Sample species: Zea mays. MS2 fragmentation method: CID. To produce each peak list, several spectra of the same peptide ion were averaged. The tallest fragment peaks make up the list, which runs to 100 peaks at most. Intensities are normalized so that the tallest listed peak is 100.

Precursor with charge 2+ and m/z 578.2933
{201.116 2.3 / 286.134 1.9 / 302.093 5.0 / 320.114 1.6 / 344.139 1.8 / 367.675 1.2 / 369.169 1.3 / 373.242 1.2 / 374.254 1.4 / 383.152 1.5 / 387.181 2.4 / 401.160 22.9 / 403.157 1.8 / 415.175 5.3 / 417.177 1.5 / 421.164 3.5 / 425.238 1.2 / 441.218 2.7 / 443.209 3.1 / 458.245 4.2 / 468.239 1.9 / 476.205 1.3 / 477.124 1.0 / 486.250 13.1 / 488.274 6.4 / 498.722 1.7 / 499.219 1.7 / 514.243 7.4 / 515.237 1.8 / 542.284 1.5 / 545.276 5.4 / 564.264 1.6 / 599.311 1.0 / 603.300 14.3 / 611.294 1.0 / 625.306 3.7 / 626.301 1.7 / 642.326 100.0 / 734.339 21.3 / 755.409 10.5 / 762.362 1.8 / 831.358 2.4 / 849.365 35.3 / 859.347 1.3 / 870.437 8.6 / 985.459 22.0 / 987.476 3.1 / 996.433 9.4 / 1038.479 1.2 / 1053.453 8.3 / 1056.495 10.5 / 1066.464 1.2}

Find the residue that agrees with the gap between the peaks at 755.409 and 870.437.
The gap comes to 115.028. The residue that fits is aspartate (D), residue mass 115.027.

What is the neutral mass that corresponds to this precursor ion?
The expression (m/z − 1.00728) × 2 evaluates to 1154.572 Da.

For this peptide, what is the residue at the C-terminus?
R, arginine.

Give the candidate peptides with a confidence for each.
* VADDIPSPWR | confident, 99%

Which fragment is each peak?
286.134 b3
302.093 internal-ADD
344.139 internal-DDI
383.152 b4-H2O
401.160 b4
415.175 internal-ADDI
441.218 y3-NH3
458.245 y3
486.250 a5
514.243 b5
515.237 b5 iso1
545.276 y4
611.294 b6
625.306 y5-NH3
626.301 y5-NH3 iso1
642.326 y5
755.409 y6
870.437 y7
985.459 y8
1038.479 y9-H2O
1056.495 y9

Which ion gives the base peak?
The signal at m/z 642.326 corresponds to y5, namely the last 5 residues (PSPWR), charge 1+.

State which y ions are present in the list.
y3, y4, y5, y6, y7, y8 and y9.